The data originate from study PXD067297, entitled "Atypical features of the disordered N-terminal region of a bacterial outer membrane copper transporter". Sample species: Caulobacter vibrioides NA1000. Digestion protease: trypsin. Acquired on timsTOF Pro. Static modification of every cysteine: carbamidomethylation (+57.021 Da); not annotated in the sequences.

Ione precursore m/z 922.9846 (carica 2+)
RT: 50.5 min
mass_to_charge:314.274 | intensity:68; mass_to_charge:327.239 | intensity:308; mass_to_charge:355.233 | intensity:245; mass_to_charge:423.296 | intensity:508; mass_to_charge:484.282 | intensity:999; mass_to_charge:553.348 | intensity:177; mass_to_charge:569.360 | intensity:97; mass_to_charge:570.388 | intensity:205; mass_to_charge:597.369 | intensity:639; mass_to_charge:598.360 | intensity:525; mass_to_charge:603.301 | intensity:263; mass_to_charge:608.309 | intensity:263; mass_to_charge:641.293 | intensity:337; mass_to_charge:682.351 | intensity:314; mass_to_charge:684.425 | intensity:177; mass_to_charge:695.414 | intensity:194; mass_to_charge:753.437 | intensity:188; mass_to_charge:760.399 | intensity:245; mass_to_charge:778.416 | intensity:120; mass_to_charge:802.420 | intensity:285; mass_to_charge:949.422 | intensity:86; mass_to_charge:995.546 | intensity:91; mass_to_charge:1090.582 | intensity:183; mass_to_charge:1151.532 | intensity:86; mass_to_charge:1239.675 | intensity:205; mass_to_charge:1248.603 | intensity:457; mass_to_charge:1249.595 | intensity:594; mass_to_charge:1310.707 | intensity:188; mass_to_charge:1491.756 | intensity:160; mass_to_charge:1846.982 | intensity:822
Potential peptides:
#1 IAGLELPNCVGLAAGFDK	about even
#2 LAGLELPNCVGLAAGFDK	about even
Fragment matches, taking the likeliest candidate: a4 = 327.239, b4 = 355.233, b5 = 484.282, b6 = 597.369, y6 = 608.309, y8-18 = 760.399, y8 = 778.416, y15(2+) = 802.420, y12 = 1248.603